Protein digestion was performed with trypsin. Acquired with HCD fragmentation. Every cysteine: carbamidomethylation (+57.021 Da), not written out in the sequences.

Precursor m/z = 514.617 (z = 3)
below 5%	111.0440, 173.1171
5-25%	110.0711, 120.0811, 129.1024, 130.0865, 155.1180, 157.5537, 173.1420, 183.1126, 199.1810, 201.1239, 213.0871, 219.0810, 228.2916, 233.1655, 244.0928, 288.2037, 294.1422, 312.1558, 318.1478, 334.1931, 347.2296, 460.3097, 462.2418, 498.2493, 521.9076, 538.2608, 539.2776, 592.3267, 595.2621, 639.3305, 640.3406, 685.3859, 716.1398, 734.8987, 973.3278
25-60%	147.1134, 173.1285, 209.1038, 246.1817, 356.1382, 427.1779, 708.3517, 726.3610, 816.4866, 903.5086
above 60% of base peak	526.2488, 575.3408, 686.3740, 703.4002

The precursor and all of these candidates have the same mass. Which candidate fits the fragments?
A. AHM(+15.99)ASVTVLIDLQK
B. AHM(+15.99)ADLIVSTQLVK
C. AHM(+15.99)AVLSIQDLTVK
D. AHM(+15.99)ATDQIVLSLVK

Which one? C, AHM(+15.99)AVLSIQDLTVK.

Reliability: 99%
Peak assignments: immonium H (110.0711) | y1-H2O (129.1024) | y1-NH3 (130.0865) | y1 (147.1134) | internal-LS-CO (173.1285) | internal-LS-H2O (183.1126) | internal-LS (201.1239) | b2 (209.1038) | internal-M(+15.99)A (219.0810) | internal-QD (244.0928) | y2 (246.1817) | internal-M(+15.99)AV (318.1478) | y3 (347.2296) | b3 (356.1382) | b4 (427.1779) | y4 (460.3097) | a5 (498.2493) | b5 (526.2488) | y5 (575.3408) | b6 (639.3305) | y6-H2O (685.3859) | y6-NH3 (686.3740) | y6 (703.4002) | b7-H2O (708.3517) | b7 (726.3610) | y7 (816.4866) | y8 (903.5086)